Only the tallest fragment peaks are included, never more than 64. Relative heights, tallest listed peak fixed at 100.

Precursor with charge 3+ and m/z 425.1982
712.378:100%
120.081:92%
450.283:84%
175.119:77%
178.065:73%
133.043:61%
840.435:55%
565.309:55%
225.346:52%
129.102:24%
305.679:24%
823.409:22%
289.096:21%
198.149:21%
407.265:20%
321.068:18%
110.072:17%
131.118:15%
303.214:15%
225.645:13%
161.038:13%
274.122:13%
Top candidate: IC[Carbamidomethyl]C[Carbamidomethyl]QFDFKR
Confidence: 99%
Mods: carbamidomethylation on C2 and carbamidomethylation on C3
Chemical formula: C55H84N16O15S2
Mass error: -1.2 ppm
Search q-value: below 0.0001
Measured neutral mass: 1272.573 Da
Residues the ladder does not order: I1-C2
Fragment annotation:
120.081	Imm-F
133.043	Imm-C(cam)
175.119	y1
225.645	y3^2
274.122	b2
289.096	C[Carbamidomethyl]Q internal
303.214	y2
321.068	C[Carbamidomethyl]C[Carbamidomethyl] internal
450.283	y3
565.309	y4
712.378	y5
823.409	y6-NH3
840.435	y6

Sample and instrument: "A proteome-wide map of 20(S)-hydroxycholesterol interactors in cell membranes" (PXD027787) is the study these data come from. The material is from Mus musculus. Sample details: strain: NIH3T3; material: cell lysate; extract: biotinylated 20(S)-hydroxycholesterol probe pulldown. Proteolysis: trypsin. Fragmentation | HCD.